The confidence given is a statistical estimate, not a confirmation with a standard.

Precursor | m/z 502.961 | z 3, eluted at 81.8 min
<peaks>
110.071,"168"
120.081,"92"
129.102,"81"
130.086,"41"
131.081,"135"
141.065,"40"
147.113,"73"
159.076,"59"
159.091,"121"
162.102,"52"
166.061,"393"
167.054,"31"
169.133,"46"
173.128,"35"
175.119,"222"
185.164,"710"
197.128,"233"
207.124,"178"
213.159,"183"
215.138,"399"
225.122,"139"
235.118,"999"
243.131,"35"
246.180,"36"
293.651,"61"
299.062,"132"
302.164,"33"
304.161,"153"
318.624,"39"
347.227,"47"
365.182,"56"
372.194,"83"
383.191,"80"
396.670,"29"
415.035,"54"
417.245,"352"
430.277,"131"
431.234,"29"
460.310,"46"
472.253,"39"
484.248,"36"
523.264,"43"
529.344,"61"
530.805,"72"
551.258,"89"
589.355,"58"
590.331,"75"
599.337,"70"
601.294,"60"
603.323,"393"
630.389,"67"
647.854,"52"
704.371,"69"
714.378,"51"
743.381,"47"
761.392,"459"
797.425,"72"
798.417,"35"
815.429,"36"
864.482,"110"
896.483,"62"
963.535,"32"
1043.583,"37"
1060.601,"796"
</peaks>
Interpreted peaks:
y1: 147.113
y2: 246.180
y3: 347.227
y4: 460.310
y5: 589.355
y7: 864.482
y8: 963.535
y9: 1060.601
y9^2: 530.805
y10^2: 599.337
y11^2: 647.854
b2: 213.159
y1-18: 129.102
y1-17: 130.086
y9-17: 1043.583
y10-18^2: 590.331
a2: 185.164
int. PVFQ: 472.253
int. PVFQE: 601.294
int. PVFQEL: 714.378
Imm-H: 110.071
Imm-F: 120.081
Match: VLPHPVFQELTVK (almost certain)
Modified residues: none | Elemental formula: C72H115N17O18 | Calculated monoisotopic mass: 1505.8606 Da | Explained intensity: 33% | Protein match: DinB-like domain-containing protein (BATR1942_13330, A0ABM5M0Q0) | Location: 139-151 | Precursor neutral mass: 1505.861 Da

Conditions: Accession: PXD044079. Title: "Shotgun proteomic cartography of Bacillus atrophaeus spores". The sample derives from Bacillus atrophaeus ATCC 9372. Recorded for this sample: strain: ATCC 9372; material: spores; extract: SDS-PAGE single band, trypsin digest. Peptides were generated by digestion with trypsin. Data acquired on Q Exactive HF.